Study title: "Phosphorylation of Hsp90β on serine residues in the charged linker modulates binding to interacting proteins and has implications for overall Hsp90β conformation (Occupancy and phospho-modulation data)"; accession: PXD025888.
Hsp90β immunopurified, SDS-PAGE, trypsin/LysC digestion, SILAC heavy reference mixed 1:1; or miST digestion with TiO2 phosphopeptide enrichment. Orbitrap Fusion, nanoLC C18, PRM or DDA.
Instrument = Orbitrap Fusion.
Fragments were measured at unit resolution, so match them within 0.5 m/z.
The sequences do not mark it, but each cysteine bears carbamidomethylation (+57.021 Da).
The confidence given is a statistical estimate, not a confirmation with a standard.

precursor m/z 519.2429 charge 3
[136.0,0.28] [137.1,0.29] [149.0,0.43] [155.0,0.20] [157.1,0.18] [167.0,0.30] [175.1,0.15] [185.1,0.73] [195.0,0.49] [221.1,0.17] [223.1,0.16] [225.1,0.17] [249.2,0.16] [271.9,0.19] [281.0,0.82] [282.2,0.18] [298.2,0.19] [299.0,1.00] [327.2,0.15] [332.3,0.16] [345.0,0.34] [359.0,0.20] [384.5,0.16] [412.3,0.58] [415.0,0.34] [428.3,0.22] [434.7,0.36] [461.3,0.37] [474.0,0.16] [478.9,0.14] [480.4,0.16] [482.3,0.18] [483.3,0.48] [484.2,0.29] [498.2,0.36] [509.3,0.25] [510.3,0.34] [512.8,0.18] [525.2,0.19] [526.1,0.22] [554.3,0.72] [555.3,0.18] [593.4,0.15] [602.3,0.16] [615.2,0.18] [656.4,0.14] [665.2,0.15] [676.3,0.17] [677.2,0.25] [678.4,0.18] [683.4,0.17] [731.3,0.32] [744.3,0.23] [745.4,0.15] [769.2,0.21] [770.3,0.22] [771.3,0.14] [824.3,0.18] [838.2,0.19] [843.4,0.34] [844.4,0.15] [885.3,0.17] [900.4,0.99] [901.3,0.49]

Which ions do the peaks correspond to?
* 185.1 = y1
* 299.0 = y2
* 412.3 = y3
* 483.3 = y4
* 554.3 = y5
* 683.4 = y6
* 770.3 = y7
* 885.3 = y8
* 167.0 = y1-H2O
* 225.1 = b2-H2O
* 525.2 = b4-H2O
* 428.3 = b7-H2O(2+)
* 677.2 = b12-H2O(2+)
* 136.0 = Imm-Y
* 555.3 = y5 13C
* 771.3 = y7 13C

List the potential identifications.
{"QNYHQDSEAAINR[Label:13C(6)15N(4)]": "99%"}

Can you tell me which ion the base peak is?
m/z 299.0 is identified as y2, representing the last 2 residues (NR), charge 1+.

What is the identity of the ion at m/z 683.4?
m/z 683.4 corresponds to y6, i.e. the last 6 residues (EAAINR), charge 1+.